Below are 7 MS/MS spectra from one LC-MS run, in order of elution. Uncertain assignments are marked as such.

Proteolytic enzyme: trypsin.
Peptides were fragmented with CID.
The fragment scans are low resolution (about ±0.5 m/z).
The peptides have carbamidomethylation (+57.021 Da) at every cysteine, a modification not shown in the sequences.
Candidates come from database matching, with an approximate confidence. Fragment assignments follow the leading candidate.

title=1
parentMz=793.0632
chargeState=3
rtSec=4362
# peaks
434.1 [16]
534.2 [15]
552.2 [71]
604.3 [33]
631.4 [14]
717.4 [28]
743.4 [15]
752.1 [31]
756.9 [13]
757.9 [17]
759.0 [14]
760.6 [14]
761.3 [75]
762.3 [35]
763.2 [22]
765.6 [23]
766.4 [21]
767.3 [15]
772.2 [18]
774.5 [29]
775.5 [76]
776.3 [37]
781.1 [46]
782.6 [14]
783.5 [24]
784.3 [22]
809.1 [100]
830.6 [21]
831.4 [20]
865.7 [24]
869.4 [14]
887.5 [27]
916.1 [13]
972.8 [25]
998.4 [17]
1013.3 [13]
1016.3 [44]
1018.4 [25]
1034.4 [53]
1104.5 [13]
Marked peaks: 809.1 y16²⁺; 761.3 b7; 1016.3 b20²⁺; 762.3 b7 isotope; 604.3 y6; 774.5 b15²⁺; 717.4 y7; 887.5 b17²⁺; 972.8 b19²⁺; 865.7 y17²⁺; 830.6 y8; 434.1 y4; 743.4 b7-H2O; 760.6 y15²⁺; 631.4 y12²⁺; 916.1 b18²⁺
Suggested sequence: SPNVSYIPSGNN(deam)GQMLLGLSTAR (confidence 0.75) or SPNVSYIPSGN(deam)NGQMLLGLSTAR (confidence 0.10) or something else (confidence 0.15)
The doubt is over which residue is modified.
Observed mass: 2376.168 Da

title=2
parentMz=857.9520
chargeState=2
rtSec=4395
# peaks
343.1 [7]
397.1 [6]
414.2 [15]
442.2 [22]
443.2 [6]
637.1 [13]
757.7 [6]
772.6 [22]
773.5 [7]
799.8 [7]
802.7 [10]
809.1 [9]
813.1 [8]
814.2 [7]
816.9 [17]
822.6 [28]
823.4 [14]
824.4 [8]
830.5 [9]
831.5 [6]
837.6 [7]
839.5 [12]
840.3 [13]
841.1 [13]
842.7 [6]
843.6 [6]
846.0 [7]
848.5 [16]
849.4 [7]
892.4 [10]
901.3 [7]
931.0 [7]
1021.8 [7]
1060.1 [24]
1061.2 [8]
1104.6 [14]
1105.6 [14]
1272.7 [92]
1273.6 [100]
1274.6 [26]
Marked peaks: 1272.7 y11; 442.2 b4; 848.5 precursor-H2O²⁺; 414.2 a4; 1104.6 y9; 637.1 y11²⁺; 343.1 b3; 443.2 b4 isotope
Suggested sequence: IDNVPAPAIAIDYWR selected as M+1 (confidence 0.60) or something else (confidence 0.40)
Observed mass: 1713.889 Da (M+1 peak)

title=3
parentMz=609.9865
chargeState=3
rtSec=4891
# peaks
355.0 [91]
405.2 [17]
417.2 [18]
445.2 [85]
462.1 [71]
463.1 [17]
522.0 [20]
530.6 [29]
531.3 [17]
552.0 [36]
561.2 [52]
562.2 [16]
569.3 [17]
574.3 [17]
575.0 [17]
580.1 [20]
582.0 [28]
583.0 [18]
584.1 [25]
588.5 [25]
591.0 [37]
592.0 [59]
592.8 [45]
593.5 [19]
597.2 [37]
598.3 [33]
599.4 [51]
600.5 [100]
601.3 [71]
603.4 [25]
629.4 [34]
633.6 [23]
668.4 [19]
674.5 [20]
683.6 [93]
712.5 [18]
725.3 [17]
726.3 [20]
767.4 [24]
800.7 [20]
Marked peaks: 683.6 b12²⁺; 462.1 y4; 561.2 y5; 530.6 y9²⁺; 767.4 b7; 674.5 y6 or b12-H2O²⁺; 580.1 y10²⁺; 800.7 y14²⁺; 668.4 b6; 463.1 y4 isotope; 405.2 y3; 562.2 y5 isotope
Suggested sequence: NIDVLLVEQEIVGDDR selected as M+1 (confidence 0.85) or something else (confidence 0.15)
Modified residues: none
Formula: C78H131N21O29
Observed mass: 1826.938 Da (M+1 peak)

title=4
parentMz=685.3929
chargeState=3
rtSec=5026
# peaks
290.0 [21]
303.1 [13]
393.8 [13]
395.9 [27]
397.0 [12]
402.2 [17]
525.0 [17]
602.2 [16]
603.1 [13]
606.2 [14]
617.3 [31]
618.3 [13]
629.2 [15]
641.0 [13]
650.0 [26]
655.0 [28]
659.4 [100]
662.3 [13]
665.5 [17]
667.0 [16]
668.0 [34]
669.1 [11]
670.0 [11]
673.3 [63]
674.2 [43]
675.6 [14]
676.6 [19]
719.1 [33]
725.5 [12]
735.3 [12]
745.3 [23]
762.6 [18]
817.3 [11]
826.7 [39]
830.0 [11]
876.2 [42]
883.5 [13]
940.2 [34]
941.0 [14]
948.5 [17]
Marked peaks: 876.2 b16²⁺; 826.7 b15²⁺; 940.2 b17²⁺; 719.1 b13²⁺; 617.3 y5; 655.0 b12²⁺; 745.3 y6; 762.6 b14²⁺; 402.2 y3; 629.2 b5; 303.1 y2; 618.3 y5 isotope
Suggested sequence: EKEELLALIGVLQSQVQR selected as M+1 (confidence 0.65) or something else (confidence 0.35)
Observed mass: 2053.157 Da (M+1 peak)

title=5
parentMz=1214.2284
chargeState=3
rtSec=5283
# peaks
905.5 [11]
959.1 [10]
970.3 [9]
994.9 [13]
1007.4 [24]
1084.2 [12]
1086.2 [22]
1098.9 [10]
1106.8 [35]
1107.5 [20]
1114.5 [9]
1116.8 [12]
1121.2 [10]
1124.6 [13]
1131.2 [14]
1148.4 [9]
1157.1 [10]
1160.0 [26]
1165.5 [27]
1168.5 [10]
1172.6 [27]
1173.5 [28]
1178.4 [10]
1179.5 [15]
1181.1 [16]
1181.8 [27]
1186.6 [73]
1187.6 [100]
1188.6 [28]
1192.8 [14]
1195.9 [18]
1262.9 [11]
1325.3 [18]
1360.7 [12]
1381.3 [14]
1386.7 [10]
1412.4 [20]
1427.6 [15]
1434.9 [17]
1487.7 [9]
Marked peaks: 1186.6 y11; 1106.8 y22²⁺; 1165.5 b10; 1427.6 b12; 1386.7 y13; 1168.5 y11-H2O
Suggested sequence: DVETPSYELMDM(ox)PQAGASSVQSLPLSPLADACSR selected as M+2 (confidence 0.40) or DVETPSYELM(ox)DMPQAGASSVQSLPLSPLADACSR selected as M+2 (confidence 0.20) or something else (confidence 0.40)
The doubt is over which residue is modified.
Observed mass: 3639.663 Da (M+2 peak)

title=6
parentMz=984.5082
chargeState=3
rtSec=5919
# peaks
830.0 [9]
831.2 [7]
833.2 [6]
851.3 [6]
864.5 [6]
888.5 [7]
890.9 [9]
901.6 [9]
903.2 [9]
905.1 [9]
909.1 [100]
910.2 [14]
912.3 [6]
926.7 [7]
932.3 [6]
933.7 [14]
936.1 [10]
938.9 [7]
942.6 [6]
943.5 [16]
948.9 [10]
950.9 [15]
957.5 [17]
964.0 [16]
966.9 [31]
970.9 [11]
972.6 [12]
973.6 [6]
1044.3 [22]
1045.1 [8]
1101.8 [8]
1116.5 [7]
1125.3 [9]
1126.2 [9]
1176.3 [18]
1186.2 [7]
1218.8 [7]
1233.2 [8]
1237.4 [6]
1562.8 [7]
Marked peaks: 909.1 y23³⁺; 1044.3 y18²⁺; 1176.3 y20²⁺; 943.5 y7-H2O; 950.9 y16²⁺; 1116.5 y19-H2O²⁺; 1218.8 b11; 864.5 b7
Suggested sequence: ILPYLTYGEPAAMEVLVEHFEPYLR selected as M+1 (confidence 0.85) or something else (confidence 0.15)
Modified residues: none
Formula: C140H208N30O38S
Observed mass: 2950.503 Da (M+1 peak)

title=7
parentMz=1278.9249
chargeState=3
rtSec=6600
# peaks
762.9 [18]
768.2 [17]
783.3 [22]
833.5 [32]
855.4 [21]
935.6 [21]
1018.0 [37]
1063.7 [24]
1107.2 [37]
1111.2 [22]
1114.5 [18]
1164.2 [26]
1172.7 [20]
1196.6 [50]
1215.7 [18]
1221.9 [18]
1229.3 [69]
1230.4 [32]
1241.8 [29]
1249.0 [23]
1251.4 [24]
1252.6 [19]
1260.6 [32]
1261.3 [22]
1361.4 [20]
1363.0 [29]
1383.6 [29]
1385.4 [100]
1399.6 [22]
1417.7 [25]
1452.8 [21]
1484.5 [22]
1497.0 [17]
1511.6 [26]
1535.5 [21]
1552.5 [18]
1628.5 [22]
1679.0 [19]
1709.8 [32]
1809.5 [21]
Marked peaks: 1229.3 y21²⁺; 1709.8 b31²⁺; 1383.6 y11; 1063.7 b20²⁺; 783.3 b8; 1809.5 y32²⁺; 1452.8 y25²⁺; 1114.5 b11
Suggested sequence: TDPQGAVNFALMMSQMEGGCPLDYNTITDLFLQR selected as M+1 (confidence 0.30) or TDPQGAVNFALMMSQMEGGCPLDYN(deam)TITDLFLQR (confidence 0.15) or TDPQGAVNFALMMSQMEGGCPLDYNTITDLFLQ(deam)R (confidence 0.05) or something else (confidence 0.50)
Observed mass: 3833.753 Da (M+1 peak)